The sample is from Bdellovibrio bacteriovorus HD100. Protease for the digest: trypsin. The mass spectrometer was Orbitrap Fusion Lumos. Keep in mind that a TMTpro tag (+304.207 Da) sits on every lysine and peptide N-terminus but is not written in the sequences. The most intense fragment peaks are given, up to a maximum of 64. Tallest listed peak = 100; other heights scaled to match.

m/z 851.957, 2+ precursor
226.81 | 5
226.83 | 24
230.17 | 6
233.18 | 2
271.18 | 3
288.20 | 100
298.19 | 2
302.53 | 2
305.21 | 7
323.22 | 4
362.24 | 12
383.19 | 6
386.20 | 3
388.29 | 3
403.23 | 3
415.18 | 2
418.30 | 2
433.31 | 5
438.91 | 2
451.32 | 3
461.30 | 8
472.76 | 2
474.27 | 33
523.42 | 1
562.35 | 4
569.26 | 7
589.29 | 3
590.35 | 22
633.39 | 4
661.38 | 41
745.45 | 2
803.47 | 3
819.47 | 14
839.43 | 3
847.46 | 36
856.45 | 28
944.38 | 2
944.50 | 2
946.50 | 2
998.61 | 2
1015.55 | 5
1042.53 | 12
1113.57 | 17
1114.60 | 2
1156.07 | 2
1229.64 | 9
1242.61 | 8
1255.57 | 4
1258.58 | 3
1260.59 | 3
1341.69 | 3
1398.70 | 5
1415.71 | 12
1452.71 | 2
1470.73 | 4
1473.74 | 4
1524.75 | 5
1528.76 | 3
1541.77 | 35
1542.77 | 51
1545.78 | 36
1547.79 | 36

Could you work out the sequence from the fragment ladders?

The neutral mass of the precursor (m/z 851.957, 2+) is 1701.899 Da.

From the C-terminus, the y series, with water plus one proton (19.018) as its origin:
y2 288.20: +269.18 = a gap, perhaps L/I + R
y3 403.23: +115.03 = D
y4 474.27: +71.04 = A
y5 589.29: +115.02 = D
y? 856.45: +267.16 = an open gap
y? 1042.53: +186.08 = W
y? 1113.57: +71.04 = A
y? 1242.61: +129.04 = E
y? 1341.69: +99.08 = V
Intact peptide (MH+) less the final y ion: 361.22 = G with the terminal +304.21

b ions: N-terminus first, starting mass one proton (1.007):
b1 362.24: +361.23 = G with the terminal +304.21
b2 461.30: +99.06 = V
b3 590.35: +129.05 = E
b4 661.38: +71.03 = A
b5 847.46: +186.08 = W
b7 1015.55: +168.09 = a gap, perhaps A + P
b9 1229.64: +214.09 = a gap, perhaps D + V
b? 1415.71: +186.07 = a gap, perhaps W, or A + D, or E + G
From the final b ion to the full peptide (MH+, water subtracted): 269.19 = a gap, perhaps L/I + R

Joining the ladders at b 1015.55 and y 589.29: 99.07 = V

Reading, N- to C-terminus: GVEAW<168.09>VDAD<269.18> (unresolved stretches are given as masses).

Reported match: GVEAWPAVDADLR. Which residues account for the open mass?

Gap 168.09 -> PA (168.090)
Gap 269.18 -> LR (269.185)
Calculated mass 1701.901 Da; observed 1701.899 Da.

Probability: 99%
Explained peaks: y2-NH3 = 271.18; y2 = 288.20; whole tag = 305.21; b1 = 362.24; PAVD internal = 383.19; y3-NH3 = 386.20; y3 = 403.23; DADL internal = 415.18; a2 = 433.31; b2 = 461.30; y4 = 474.27; a3 = 562.35; PAVDAD internal = 569.26; y5 = 589.29; b3 = 590.35; a4 = 633.39; b4 = 661.38; a5 = 819.47; y8-NH3 = 839.43; b5 = 847.46; y8 = 856.45; b7 = 1015.55; y9 = 1042.53; y10 = 1113.57; b9 = 1229.64; y11 = 1242.61; y12 = 1341.69; b11 = 1415.71